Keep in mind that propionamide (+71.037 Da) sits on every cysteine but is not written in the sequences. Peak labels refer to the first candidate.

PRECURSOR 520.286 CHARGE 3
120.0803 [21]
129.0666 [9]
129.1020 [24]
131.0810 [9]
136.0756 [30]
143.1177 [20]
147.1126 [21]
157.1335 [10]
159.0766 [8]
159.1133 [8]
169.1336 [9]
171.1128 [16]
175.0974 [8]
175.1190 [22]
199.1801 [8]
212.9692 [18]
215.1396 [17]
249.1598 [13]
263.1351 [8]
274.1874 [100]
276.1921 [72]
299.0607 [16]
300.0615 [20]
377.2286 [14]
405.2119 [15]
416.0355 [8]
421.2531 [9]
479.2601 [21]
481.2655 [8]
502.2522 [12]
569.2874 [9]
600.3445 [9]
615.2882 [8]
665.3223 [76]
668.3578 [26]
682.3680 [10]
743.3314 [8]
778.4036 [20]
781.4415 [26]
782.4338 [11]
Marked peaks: {"y1": 147.1126, "y5": 479.2601, "y7": 665.3223, "y8": 778.4036, "b5": 569.2874, "b6": 668.3578, "b7": 781.4415, "y1-H2O": 129.1020, "y4-NH3": 405.2119, "a2": 169.1336, "F immonium": 120.0803}
Best hit: VPKEN[Deamidated]VLIGEGAGFK (confidence 85%)
Molecular formula: C71H115N17O22; Theoretical neutral mass: 1557.8403 Da; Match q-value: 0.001; Protein match: Medium-chain specific acyl-CoA dehydrogenase, mitochondrial (ACADM, Q3SZB4); Position in protein: 257-271; Measured neutral mass: 1557.836 Da

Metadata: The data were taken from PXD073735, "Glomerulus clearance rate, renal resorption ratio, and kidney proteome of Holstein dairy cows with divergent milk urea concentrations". The origin of the sample is Bos taurus. Recorded for this sample: strain: German Holstein; material: kidney cortex and medulla; medium: total mixed ration, 15% crude protein. Protease used: trypsin. Instrument for these spectra: Q Exactive HF.